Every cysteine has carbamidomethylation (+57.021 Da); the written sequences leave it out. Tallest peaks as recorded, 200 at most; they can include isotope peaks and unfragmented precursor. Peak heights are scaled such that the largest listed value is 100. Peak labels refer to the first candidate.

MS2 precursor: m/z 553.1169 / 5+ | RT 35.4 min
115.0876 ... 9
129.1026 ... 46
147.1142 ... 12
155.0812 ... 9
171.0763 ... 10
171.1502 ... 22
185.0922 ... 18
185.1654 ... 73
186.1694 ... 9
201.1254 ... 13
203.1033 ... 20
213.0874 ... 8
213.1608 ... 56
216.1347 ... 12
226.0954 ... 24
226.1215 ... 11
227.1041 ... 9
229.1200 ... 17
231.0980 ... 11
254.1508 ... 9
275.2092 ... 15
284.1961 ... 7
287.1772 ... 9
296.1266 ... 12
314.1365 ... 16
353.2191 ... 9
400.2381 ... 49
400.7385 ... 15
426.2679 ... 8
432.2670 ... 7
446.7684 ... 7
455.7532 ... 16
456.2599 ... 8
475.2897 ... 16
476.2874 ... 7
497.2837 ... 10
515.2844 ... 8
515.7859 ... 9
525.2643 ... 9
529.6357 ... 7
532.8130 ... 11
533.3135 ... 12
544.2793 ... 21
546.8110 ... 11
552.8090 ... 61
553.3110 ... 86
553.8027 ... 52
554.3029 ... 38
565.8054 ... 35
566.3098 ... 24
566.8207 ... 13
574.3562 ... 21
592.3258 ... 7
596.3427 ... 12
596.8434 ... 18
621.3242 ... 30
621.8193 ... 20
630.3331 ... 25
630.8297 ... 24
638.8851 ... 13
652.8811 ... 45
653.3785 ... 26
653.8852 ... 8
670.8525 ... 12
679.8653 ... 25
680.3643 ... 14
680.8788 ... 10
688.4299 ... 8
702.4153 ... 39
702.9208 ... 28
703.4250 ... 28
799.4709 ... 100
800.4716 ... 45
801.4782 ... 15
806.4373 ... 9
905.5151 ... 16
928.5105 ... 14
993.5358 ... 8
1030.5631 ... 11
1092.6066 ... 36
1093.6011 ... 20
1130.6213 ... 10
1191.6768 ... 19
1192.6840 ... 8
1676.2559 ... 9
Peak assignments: 147.1142 y(1), 275.2092 y(2), 475.2897 y(4), 574.3562 y(5), 702.4153 y(6), 799.4709 y(7), 400.2381 y(7)(2+), 928.5105 y(8), 515.2844 y(9)(2+), 1130.6213 y(10), 565.8054 y(10)(2+), 630.3331 y(11)(2+), 679.8653 y(12)(2+), 213.1608 b(2), 284.1961 b(3), 652.8811 b(13)(2+), 1030.5631 b(20)(2+), 129.1026 y(1)-18, 455.7532 y(8)-18(2+), 621.3242 y(11)-18(2+), 670.8525 y(12)-18(2+), 353.2191 b(4)-18, 185.1654 a(2), 155.0812 PG internal, 185.0922 TT-18 internal, 201.1254 VE-28 internal, 203.1033 TT internal, 213.0874 ET-18 internal, 216.1347 SK internal, 226.1215 PQ internal, 227.1041 PE internal, 229.1200 VE internal, 231.0980 ET internal, 254.1508 PGV internal, 186.1694 a(2) M+1, 400.7385 y(7)(2+) M+1, 515.7859 y(9)(2+) M+1, 566.3098 y(10)(2+) M+1, 630.8297 y(11)(2+) M+1, 653.3785 b(13)(2+) M+1, 653.8852 b(13)(2+) M+2, 680.3643 y(12)(2+) M+1, 703.4250 y(6) M+1, 800.4716 y(7) M+1, 801.4782 y(7) M+2
Top hit: IVASKPTKPEPGVVVETTEPQVAEKK (confidence 99%)
Mods: none
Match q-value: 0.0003
Observed mass: 2760.548 Da
Stretches of unproven order: I1-V2, S4-V13, A23-E24

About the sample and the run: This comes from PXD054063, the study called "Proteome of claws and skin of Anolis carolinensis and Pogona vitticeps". The study's record names Anolis carolinensis and Pogona vitticeps. Experimental condition: material: back skin. Protein digestion was performed with trypsin. Fragmentation by HCD; spectra measured on Orbitrap Exploris 480.